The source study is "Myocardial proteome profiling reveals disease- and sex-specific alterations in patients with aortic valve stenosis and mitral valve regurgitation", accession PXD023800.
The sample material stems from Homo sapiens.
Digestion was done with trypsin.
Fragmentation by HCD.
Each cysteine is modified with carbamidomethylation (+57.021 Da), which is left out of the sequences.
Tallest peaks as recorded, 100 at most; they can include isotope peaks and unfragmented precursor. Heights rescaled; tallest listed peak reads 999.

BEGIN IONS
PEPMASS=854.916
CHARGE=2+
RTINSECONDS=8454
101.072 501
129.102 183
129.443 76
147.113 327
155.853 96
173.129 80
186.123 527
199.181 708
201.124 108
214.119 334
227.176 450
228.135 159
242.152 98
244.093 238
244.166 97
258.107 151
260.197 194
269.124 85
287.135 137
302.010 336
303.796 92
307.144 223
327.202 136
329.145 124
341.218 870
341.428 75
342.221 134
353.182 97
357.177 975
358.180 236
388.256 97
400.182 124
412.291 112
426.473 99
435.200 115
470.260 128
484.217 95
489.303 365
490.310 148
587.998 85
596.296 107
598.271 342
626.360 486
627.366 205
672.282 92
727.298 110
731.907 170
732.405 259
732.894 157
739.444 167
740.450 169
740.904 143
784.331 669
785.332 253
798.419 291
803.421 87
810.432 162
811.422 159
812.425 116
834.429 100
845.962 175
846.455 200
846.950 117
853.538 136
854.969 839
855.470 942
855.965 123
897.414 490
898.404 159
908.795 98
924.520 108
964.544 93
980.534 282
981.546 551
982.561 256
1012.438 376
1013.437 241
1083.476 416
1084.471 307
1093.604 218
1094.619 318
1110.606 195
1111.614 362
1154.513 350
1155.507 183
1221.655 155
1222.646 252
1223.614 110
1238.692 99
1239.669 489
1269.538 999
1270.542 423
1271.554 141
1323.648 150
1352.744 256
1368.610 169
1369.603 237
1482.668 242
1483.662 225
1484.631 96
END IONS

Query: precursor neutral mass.
1707.817 Da, calculated as (m/z − 1.00728) × 2.

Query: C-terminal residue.
Lysine [K].

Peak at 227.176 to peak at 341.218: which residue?
The difference is 114.042, which corresponds to asparagine (N), residue mass 114.043.

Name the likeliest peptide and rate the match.
ILNVDAADIGEYQCK 0.99

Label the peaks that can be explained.
  101.072 Imm-Q
  129.102 y1-18
  147.113 y1
  199.181 a2
  227.176 b2
  258.107 int. DAA
  307.144 y2
  327.202 int. LNV
  329.145 int. NVD
  341.218 b3
  342.221 b3 isotope
  357.177 int. VDAA
  358.180 int. VDAA isotope
  400.182 int. NVDA
  435.200 y3
  598.271 y4
  626.360 b6
  627.366 b6 isotope
  727.298 y5
  784.331 y6
  785.332 y6 isotope
  897.414 y7
  1012.438 y8
  1013.437 y8 isotope
  1083.476 y9
  1084.471 y9 isotope
  1154.513 y10
  1155.507 y10 isotope
  1269.538 y11
  1270.542 y11 isotope
  1271.554 y11 2nd isotope
  1368.610 y12
  1369.603 y12 isotope
  1482.668 y13
  1483.662 y13 isotope

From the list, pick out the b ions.
b2, b3 and b6.

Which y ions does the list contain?
y1, y2, y3, y4, y5, y6, y7, y8, y9, y10, y11, y12 and y13.

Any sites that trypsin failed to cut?
No site was missed.

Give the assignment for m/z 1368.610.
The ion y12 accounts for m/z 1368.610: the last 12 residues (VDAADIGEYQCK), charge 1+.